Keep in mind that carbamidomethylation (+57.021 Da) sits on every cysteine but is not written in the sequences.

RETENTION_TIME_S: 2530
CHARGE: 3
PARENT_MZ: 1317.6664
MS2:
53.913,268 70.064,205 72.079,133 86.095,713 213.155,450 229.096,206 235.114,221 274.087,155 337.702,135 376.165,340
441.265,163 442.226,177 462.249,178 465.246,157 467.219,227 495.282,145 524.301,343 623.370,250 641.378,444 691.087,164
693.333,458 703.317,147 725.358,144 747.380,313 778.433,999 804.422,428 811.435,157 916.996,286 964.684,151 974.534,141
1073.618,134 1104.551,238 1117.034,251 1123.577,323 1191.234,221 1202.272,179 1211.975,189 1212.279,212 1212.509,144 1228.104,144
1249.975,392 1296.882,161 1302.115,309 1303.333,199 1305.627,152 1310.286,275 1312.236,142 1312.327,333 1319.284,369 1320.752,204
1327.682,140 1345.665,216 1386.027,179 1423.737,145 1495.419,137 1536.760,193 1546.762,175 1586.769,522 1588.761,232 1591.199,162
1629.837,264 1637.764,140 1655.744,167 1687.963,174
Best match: VLVETVHPSMLTDALLLLSCLSQLAHDDGKPMFIW selected as M+1
ID confidence: 0.60
Precursor neutral mass: 3949.977 Da (M+1 peak)
Interpreted peaks:
  70.064 imm(P)
  72.079 imm(V)
  86.095 imm(L/I)
  213.155 b2
  376.165 PMF internal
  441.265 b4
  465.246 y3
  467.219 ETVH internal
  524.301 b5-H2O
  623.370 b6-H2O
  641.378 b6
  693.333 y5
  747.380 b14(2+)
  778.433 b7
  916.996 b17(2+)
  1536.760 b28(2+)
  1586.769 y28(2+)

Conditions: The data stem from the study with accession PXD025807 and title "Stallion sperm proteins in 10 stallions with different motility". Species of origin: Equus caballus. Sample conditions: material: spermatozoa; method: reversed-phase UHPLC, positive ESI, Q-TOF, auto MS/MS, label-free. The peptides come from proteins digested with trypsin. Precursor fragmentation: CID.